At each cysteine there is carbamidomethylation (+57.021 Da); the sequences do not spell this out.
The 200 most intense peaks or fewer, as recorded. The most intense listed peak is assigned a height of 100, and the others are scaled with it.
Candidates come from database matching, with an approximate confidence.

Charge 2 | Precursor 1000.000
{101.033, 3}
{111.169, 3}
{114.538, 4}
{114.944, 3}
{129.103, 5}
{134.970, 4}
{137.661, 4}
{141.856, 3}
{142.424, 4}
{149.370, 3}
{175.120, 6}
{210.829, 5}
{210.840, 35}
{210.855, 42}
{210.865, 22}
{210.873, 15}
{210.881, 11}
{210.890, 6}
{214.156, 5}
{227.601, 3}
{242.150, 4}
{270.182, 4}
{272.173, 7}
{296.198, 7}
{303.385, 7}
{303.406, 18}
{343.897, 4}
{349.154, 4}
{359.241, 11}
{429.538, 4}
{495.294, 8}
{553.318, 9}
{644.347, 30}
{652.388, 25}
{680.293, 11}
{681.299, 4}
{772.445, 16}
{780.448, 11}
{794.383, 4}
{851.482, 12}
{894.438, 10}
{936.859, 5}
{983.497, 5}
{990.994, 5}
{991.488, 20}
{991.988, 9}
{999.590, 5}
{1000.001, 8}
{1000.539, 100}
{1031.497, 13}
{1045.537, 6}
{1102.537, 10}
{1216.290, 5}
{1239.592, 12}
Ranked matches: {"QIAVGYQHAHTSMTDALR": "90%"}
PTMs: none
Elemental formula: C85H135N27O27S
Calculated mass: 1997.9741 Da
Bonds covered: 7 of 17
Source protein: RE38146p (Dmel\CG8323, Q7JZE8)
Location: 140-157
Observed mass: 1997.985 Da
Order not fixed by the main ion series: Q1-I2, A3-Q7, T11-D15, A16-L17
Assignments: 175.120 y1 +R; 359.241 y3 +AL; 894.438 y8; 1031.497 y9 +H; 1102.537 y10 +A; 1239.592 y11 +H; 242.150 b2 +QI; 214.156 a2; 990.994 precursor-H2O++; 991.488 precursor-NH3++; 1000.001 precursor++; 349.154 int(GYQ); 991.988 precursor-NH3++ isotope

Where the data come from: Sampled organism(s): Drosophila melanogaster. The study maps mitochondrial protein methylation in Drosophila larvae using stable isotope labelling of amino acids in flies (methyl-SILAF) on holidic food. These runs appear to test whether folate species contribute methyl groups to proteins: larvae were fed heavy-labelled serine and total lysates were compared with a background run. enzyme=trypsin. Fragmentation mode: HCD.